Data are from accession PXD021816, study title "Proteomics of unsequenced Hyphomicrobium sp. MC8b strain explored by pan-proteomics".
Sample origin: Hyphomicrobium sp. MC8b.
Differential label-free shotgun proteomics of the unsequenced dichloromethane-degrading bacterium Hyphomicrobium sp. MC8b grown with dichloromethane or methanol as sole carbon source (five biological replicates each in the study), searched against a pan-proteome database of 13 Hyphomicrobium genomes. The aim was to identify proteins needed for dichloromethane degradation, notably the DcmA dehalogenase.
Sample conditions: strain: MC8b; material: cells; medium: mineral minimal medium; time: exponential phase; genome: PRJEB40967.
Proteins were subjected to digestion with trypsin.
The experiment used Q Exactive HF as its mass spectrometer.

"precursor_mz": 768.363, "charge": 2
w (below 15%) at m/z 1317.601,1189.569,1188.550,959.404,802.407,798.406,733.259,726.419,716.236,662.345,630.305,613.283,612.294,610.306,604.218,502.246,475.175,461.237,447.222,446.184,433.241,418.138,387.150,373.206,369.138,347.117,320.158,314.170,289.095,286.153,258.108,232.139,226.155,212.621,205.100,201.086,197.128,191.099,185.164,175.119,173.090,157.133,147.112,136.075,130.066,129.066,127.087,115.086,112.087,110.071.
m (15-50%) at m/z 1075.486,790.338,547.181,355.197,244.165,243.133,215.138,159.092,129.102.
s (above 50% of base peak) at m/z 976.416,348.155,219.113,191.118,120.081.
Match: FAEIVWC[Carbamidomethyl]QEEPK (99%)
Mods: carbamidomethylation on C7
Theoretical neutral mass: 1534.7126 Da
Matched intensity: 85%
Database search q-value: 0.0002
Fragment annotation: 120.081 (imm. F); 129.102 (y1-H2O); 147.112 (y1); 159.092 (imm. W); 173.090 (AE-CO internal); 191.118 (a2); 201.086 (AE internal); 215.138 (EI-CO internal); 219.113 (b2); 226.155 (y2-H2O); 243.133 (EI internal); 244.165 (y2); 258.108 (QE internal); 286.153 (VW internal); 289.095 (C[Carbamidomethyl]Q internal); 314.170 (AEI internal); 320.158 (a3); 347.117 (WC[Carbamidomethyl] internal); 348.155 (b3); 355.197 (y3-H2O); 369.138 (QEE-H2O internal); 373.206 (y3); 387.150 (QEE internal); 418.138 (C[Carbamidomethyl]QE internal); 433.241 (a4); 446.184 (VWC[Carbamidomethyl] internal); 461.237 (b4); 475.175 (WC[Carbamidomethyl]Q internal); 502.246 (y4); 547.181 (C[Carbamidomethyl]QEE internal); 604.218 (WC[Carbamidomethyl]QE internal); 612.294 (y5-H2O); 613.283 (y5-NH3); 630.305 (y5); 790.338 (y6); 959.404 (y7-NH3); 976.416 (y7); 1075.486 (y8); 1188.550 (y9); 1317.601 (y10)